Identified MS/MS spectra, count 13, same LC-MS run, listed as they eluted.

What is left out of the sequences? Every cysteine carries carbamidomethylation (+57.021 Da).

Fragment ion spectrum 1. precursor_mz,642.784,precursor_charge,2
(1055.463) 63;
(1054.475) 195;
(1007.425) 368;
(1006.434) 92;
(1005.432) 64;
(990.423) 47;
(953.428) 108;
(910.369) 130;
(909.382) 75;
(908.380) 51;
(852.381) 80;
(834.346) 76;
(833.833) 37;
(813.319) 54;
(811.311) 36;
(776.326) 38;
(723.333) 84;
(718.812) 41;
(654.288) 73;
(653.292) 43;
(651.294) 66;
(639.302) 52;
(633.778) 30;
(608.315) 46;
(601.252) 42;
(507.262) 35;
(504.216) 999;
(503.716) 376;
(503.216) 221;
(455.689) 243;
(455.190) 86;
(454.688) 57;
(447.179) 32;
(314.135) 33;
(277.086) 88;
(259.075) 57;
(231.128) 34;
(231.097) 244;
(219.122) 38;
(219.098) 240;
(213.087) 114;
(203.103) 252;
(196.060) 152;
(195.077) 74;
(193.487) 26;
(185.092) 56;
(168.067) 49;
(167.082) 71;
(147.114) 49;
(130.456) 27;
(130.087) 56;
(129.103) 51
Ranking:
#1 TETTEDTCTVK (0.99)
What each peak is: 129.103 -> y1-H2O | 130.087 -> y1-NH3 | 147.114 -> y1 | 203.103 -> a2 | 213.087 -> b2-H2O | 231.097 -> b2 | 314.135 -> b3-H2O | 507.262 -> y4 | 608.315 -> y5 | 633.778 -> p-H2O 2+ | 723.333 -> y6 | 852.381 -> y7 | 953.428 -> y8 | 1054.475 -> y9

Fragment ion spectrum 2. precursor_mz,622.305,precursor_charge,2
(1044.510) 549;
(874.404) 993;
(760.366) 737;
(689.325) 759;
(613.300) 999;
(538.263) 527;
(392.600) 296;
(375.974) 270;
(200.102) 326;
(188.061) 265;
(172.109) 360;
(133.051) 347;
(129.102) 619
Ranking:
#1 QAGLNAANDNQK (0.90)
What each peak is: 129.102 -> y1-H2O | 172.109 -> a2 | 200.102 -> b2 | 538.263 -> b6-NH3 | 613.300 -> p-H2O 2+ | 689.325 -> y6 | 760.366 -> y7 | 874.404 -> y8 | 1044.510 -> y10

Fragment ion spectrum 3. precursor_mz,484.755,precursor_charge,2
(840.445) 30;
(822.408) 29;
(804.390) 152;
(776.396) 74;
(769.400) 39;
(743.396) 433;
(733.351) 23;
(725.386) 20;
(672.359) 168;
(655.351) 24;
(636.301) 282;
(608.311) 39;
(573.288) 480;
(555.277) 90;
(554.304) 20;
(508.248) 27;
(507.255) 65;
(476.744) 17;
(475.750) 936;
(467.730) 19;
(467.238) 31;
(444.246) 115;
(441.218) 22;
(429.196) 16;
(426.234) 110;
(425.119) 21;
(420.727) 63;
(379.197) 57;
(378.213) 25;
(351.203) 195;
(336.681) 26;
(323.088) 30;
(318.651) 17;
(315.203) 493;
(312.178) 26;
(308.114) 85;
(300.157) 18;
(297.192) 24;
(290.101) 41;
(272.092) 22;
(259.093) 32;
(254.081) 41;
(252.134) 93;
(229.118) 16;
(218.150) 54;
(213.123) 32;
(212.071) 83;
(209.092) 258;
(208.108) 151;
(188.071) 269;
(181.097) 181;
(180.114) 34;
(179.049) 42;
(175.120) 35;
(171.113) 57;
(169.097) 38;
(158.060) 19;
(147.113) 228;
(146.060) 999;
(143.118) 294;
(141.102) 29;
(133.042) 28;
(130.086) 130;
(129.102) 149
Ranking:
#1 QPAVEEPAK (0.99)
What each peak is: 129.102 -> y1-H2O | 130.086 -> y1-NH3 | 141.102 -> internal PA-CO | 143.118 -> internal AV-CO | 147.113 -> y1 | 169.097 -> internal PA | 171.113 -> internal AV | 208.108 -> b2-H2O | 209.092 -> b2-NH3 | 218.150 -> y2 | 229.118 -> internal VE | 259.093 -> internal EE | 297.192 -> y3-H2O | 300.157 -> internal AVE | 315.203 -> y3 | 336.681 -> y6 2+ | 378.213 -> b4-H2O | 379.197 -> b4-NH3 | 420.727 -> y8 2+ | 426.234 -> y4-H2O | 429.196 -> internal AVEE | 444.246 -> y4 | 475.750 -> p-H2O 2+ | 507.255 -> b5-H2O | 555.277 -> y5-H2O | 573.288 -> y5 | 636.301 -> b6-H2O | 672.359 -> y6 | 725.386 -> y7-H2O | 733.351 -> b7-H2O | 743.396 -> y7 | 804.390 -> b8-H2O | 840.445 -> y8

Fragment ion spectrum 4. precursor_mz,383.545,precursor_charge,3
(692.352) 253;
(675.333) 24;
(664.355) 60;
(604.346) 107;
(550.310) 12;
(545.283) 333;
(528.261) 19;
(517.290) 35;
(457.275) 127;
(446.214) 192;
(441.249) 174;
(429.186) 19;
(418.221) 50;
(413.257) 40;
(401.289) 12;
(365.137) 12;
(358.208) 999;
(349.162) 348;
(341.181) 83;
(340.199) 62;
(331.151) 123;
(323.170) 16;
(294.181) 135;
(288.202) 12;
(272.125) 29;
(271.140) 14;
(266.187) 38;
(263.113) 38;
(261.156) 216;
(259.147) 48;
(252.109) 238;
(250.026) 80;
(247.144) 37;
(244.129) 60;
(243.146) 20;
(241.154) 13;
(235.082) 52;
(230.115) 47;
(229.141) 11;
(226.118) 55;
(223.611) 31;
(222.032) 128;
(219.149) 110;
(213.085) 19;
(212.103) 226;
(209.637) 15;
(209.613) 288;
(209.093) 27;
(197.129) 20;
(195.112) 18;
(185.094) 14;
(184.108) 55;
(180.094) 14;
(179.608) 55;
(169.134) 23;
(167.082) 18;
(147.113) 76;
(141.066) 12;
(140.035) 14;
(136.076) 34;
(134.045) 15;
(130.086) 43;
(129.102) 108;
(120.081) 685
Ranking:
#1 NHPPVFVPNK (0.99)
What each peak is: 120.081 -> imm. F | 129.102 -> y1-H2O | 130.086 -> y1-NH3 | 147.113 -> y1 | 169.134 -> internal PV-CO | 179.608 -> y3 2+ | 184.108 -> internal PN-CO | 195.112 -> internal PP | 197.129 -> internal PV | 212.103 -> internal PN | 219.149 -> internal VF-CO | 223.611 -> b4 2+ | 229.141 -> y4 2+ | 235.082 -> b2-NH3 | 243.146 -> y2-H2O | 244.129 -> y2-NH3 | 247.144 -> internal VF | 252.109 -> b2 | 261.156 -> y2 | 294.181 -> internal PPV | 331.151 -> b3-H2O | 340.199 -> y3-H2O | 341.181 -> y3-NH3 | 349.162 -> b3 | 358.208 -> y3 | 418.221 -> a4 | 429.186 -> b4-NH3 | 441.249 -> internal PPVF | 446.214 -> b4 | 457.275 -> y4 | 517.290 -> a5 | 528.261 -> b5-NH3 | 545.283 -> b5 | 604.346 -> y5 | 664.355 -> a6 | 692.352 -> b6

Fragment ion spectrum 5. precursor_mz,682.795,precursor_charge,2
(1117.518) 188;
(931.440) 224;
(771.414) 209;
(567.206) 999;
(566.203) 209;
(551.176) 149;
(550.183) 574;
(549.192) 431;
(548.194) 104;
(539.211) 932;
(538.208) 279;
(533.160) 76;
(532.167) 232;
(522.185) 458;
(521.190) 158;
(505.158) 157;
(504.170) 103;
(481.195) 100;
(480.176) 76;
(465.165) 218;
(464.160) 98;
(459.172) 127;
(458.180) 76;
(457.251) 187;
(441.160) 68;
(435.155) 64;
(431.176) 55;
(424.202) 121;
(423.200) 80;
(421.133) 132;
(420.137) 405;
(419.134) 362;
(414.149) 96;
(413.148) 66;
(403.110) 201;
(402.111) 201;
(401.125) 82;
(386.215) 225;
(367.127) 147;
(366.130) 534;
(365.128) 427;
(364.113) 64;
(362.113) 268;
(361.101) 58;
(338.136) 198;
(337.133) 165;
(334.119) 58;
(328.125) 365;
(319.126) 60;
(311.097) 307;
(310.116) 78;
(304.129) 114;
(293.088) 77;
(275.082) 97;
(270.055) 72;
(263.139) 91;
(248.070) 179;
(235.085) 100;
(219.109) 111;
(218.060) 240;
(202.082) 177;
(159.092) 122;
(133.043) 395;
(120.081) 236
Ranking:
#1 SCWCSNIAPNR (0.90)
What each peak is: 133.043 -> imm. C(cam) | 159.092 -> imm. W | 248.070 -> b2 | 386.215 -> y3 | 457.251 -> y4 | 771.414 -> y7 | 931.440 -> y8 | 1117.518 -> y9

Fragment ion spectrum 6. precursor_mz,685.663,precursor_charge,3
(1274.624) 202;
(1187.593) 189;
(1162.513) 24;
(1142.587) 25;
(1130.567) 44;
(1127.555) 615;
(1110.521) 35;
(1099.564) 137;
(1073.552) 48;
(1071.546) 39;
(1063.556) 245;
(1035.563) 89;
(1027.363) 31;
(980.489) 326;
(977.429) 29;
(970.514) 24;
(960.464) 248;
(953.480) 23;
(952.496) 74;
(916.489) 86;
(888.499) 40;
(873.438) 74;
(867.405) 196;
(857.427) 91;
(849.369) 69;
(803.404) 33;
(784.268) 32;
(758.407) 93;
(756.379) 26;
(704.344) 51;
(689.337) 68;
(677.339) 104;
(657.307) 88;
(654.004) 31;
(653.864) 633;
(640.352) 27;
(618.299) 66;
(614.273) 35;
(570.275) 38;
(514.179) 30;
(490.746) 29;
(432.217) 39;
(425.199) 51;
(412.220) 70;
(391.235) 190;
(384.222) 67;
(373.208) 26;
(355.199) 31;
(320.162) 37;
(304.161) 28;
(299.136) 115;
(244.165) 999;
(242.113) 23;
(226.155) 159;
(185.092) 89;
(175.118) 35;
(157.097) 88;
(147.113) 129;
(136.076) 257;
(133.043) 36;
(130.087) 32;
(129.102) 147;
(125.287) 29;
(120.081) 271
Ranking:
#1 GVYYVDDTATITVSGGGSHR (0.90)
What each peak is: 129.102 -> a2 | 136.076 -> imm. Y | 157.097 -> b2 | 175.118 -> y1 | 320.162 -> b3 | 570.275 -> y6 | 657.307 -> y7 | 756.379 -> y8 | 857.427 -> y9 | 952.496 -> y10-H2O | 953.480 -> y10-NH3 | 970.514 -> y10 | 1071.546 -> y11 | 1142.587 -> y12

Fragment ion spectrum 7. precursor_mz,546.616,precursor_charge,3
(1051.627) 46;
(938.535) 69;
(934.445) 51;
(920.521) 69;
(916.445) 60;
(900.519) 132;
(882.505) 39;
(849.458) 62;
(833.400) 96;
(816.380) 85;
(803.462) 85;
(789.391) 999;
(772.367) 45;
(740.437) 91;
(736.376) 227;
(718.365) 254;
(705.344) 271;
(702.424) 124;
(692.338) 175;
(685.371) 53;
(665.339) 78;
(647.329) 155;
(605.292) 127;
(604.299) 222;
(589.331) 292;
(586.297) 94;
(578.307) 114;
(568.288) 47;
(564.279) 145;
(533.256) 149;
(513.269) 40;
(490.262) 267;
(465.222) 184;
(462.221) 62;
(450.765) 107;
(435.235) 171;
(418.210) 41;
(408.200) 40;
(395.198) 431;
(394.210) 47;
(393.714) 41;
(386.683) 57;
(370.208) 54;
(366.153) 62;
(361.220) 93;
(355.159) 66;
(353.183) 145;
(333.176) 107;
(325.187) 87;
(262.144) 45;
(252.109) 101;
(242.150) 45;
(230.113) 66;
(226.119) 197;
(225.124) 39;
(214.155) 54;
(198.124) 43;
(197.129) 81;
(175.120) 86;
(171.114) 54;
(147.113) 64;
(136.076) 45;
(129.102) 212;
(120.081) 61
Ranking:
#1 NHNVLSAIPQEPYR (0.99)
What each peak is: 136.076 -> imm. Y | 175.120 -> y1 | 198.124 -> internal PQ-CO | 226.119 -> internal PQ | 252.109 -> b2 | 333.176 -> b6 2+ | 355.159 -> internal PQE | 366.153 -> b3 | 386.683 -> y6-NH3 2+ | 395.198 -> y6 2+ | 418.210 -> y3-NH3 | 435.235 -> y3 | 465.222 -> b4 | 564.279 -> y4 | 578.307 -> b5 | 647.329 -> b6-H2O | 665.339 -> b6 | 692.338 -> y5 | 718.365 -> b7-H2O | 736.376 -> b7 | 772.367 -> y6-NH3 | 789.391 -> y6 | 849.458 -> b8
Further peaks fit a co-eluting peptide: KVPQVSTPTLVEVSR (3+, m/z 547.31): 361.220 -> y3 | 490.262 -> y4 | 589.331 -> y5 | 740.437 -> b7 | 803.462 -> y7 | 900.519 -> y8 | 938.535 -> b9

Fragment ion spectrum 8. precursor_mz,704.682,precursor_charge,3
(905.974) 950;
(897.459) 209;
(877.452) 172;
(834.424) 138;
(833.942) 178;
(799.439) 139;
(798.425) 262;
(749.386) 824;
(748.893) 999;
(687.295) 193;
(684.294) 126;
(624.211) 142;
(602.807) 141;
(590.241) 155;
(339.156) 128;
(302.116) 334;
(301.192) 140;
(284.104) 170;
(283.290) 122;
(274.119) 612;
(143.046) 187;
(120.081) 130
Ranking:
#1 DWGSAVPIAADRETEVNGPK (0.90)
What each peak is: 274.119 -> a2 | 284.104 -> b2-H2O | 301.192 -> y3 | 302.116 -> b2 | 748.893 -> y14 2+ | 798.425 -> y15 2+ | 833.942 -> y16 2+ | 877.452 -> y17 2+ | 897.459 -> b9 | 905.974 -> y18 2+

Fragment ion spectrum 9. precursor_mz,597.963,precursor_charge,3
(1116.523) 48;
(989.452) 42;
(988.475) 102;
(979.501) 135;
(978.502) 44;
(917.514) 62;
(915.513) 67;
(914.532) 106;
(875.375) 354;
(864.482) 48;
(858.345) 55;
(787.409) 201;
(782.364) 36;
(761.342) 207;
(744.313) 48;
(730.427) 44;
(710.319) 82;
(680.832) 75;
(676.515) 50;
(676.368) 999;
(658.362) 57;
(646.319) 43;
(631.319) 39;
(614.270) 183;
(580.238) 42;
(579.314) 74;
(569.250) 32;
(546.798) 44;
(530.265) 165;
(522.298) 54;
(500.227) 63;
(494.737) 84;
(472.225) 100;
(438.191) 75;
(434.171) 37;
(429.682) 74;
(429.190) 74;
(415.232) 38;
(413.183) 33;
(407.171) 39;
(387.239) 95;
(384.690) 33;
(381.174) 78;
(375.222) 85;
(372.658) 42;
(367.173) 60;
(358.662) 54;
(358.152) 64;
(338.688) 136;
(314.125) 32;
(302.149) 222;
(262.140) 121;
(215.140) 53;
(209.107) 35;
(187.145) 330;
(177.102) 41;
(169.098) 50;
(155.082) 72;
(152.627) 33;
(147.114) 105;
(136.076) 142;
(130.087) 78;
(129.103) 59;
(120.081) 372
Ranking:
#1 YGHAANFNLQPGFIDK (0.99)
What each peak is: 120.081 -> imm. F | 129.103 -> y1-H2O | 130.087 -> y1-NH3 | 136.076 -> imm. Y | 147.114 -> y1 | 155.082 -> internal PG | 262.140 -> y2 | 302.149 -> internal PGF | 338.688 -> y6 2+ | 358.152 -> b3 | 372.658 -> b7-NH3 2+ | 375.222 -> y3 | 381.174 -> b7 2+ | 415.232 -> internal PGFI | 429.190 -> b4 | 429.682 -> b8-NH3 2+ | 438.191 -> b8 2+ | 494.737 -> b9 2+ | 500.227 -> b5 | 522.298 -> y4 | 530.265 -> internal PGFID | 579.314 -> y5 | 614.270 -> b6 | 658.362 -> y6-H2O | 676.368 -> y6 | 744.313 -> b7-NH3 | 761.342 -> b7 | 787.409 -> y7-NH3 | 858.345 -> b8-NH3 | 875.375 -> b8 | 917.514 -> y8 | 988.475 -> b9 | 1116.523 -> b10

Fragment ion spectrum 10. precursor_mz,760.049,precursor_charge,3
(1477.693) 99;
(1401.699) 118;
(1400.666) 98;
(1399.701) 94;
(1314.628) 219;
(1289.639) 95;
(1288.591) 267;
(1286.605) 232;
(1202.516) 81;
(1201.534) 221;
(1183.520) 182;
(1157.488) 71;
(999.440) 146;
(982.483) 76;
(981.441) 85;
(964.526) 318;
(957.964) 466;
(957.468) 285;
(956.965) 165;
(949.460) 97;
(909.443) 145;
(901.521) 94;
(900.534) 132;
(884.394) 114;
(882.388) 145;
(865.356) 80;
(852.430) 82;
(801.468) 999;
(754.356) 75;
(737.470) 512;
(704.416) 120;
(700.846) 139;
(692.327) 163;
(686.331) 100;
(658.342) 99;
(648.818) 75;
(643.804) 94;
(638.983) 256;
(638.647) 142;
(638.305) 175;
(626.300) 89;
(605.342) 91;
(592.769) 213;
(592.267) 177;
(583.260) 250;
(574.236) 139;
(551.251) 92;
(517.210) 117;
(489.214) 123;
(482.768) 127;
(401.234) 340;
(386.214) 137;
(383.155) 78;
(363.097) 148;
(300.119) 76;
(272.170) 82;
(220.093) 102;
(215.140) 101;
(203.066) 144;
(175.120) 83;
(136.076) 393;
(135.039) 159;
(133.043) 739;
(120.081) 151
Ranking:
#1 TGDVRPEEDTTLYPVM[Oxidation]LGLR (0.90)
What each peak is: 136.076 -> imm. Y | 175.120 -> y1 | 401.234 -> y7 2+ | 482.768 -> y8 2+ | 592.267 -> b11-H2O 2+ | 592.769 -> b11-H2O 2+ M+1 | 605.342 -> y5 | 648.818 -> b12-H2O 2+ | 704.416 -> y6 | 737.470 -> y7-CH4SO | 801.468 -> y7 | 884.394 -> b8 | 900.534 -> y8-CH4SO | 964.526 -> y8 | 981.441 -> b9-H2O | 999.440 -> b9 | 1183.520 -> b11-H2O | 1201.534 -> b11 | 1314.628 -> b12 | 1477.693 -> b13

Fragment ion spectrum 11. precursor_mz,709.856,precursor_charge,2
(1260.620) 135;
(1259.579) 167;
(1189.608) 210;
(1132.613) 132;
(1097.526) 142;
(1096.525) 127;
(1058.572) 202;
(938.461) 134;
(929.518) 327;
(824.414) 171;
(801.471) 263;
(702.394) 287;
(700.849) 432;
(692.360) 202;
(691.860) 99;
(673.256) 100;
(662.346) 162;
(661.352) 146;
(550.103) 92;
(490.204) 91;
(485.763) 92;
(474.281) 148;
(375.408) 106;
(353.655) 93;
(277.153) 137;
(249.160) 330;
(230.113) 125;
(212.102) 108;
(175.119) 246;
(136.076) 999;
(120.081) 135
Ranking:
#1 QTMEQVDLWLR (0.99)
What each peak is: 175.119 -> y1 | 212.102 -> b2-H2O | 230.113 -> b2 | 474.281 -> y3 | 490.204 -> b4 | 700.849 -> p-H2O 2+ | 702.394 -> y5 | 801.471 -> y6 | 929.518 -> y7 | 1058.572 -> y8 | 1189.608 -> y9

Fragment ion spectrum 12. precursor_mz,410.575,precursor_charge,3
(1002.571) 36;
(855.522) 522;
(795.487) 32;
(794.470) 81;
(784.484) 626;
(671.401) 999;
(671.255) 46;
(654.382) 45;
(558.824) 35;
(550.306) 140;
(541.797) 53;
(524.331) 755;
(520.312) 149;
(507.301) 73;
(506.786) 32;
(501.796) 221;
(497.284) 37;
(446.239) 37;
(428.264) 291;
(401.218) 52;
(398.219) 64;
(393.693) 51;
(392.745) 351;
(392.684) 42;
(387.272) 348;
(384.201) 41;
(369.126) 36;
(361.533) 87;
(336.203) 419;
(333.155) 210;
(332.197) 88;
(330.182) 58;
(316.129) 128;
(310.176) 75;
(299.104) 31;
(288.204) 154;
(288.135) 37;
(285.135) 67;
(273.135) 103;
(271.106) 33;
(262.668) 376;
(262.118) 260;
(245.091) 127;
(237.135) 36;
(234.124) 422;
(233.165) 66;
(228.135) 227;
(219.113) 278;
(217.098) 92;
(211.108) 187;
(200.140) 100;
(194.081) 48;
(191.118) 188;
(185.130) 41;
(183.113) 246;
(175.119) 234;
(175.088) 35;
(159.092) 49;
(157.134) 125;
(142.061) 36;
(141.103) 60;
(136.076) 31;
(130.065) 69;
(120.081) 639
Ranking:
#1 LNFALFHVLR (0.99)
What each peak is: 120.081 -> imm. F | 157.134 -> internal AL-CO | 175.119 -> y1 | 185.130 -> internal AL | 191.118 -> internal FA-CO | 200.140 -> a2 | 211.108 -> b2-NH3 | 219.113 -> internal FA | 228.135 -> b2 | 234.124 -> internal NF-CO | 237.135 -> internal HV | 262.118 -> internal NF | 262.668 -> y4 2+ | 285.135 -> internal FH | 288.204 -> y2 | 332.197 -> internal FAL | 333.155 -> internal NFA | 336.203 -> y5 2+ | 384.201 -> internal FHV | 387.272 -> y3 | 392.745 -> y6 2+ | 398.219 -> internal LFH | 428.264 -> y7 2+ | 446.239 -> b4 | 497.284 -> internal LFHV | 501.796 -> y8 2+ | 507.301 -> y4-NH3 | 524.331 -> y4 | 550.306 -> y9-NH3 2+ | 558.824 -> y9 2+ | 671.401 -> y5 | 784.484 -> y6 | 855.522 -> y7

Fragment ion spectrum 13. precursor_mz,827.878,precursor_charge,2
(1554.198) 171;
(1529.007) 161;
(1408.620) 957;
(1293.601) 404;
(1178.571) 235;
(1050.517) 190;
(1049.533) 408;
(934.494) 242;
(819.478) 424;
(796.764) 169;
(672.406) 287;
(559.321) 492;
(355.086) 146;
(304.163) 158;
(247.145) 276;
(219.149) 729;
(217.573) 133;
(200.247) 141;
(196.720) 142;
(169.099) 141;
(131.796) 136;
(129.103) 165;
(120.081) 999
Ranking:
#1 VFDDEDDFIAALER (0.99)
What each peak is: 120.081 -> imm. F | 219.149 -> a2 | 247.145 -> b2 | 304.163 -> y2 | 559.321 -> y5 | 672.406 -> y6 | 819.478 -> y7 | 934.494 -> y8 | 1049.533 -> y9 | 1178.571 -> y10 | 1293.601 -> y11 | 1408.620 -> y12

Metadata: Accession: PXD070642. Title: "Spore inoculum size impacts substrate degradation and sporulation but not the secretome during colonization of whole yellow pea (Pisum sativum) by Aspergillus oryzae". The study covers Lathyrus oleraceus and Aspergillus oryzae RIB40. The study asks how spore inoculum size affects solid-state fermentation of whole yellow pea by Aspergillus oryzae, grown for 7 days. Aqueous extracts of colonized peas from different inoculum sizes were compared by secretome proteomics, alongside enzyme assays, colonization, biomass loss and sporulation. Sample details: material: aqueous extract of colonized pea; time: 7 days; medium: whole yellow pea (solid-state fermentation). Proteins were proteolysed with trypsin. These spectra were measured on Orbitrap Exploris 480.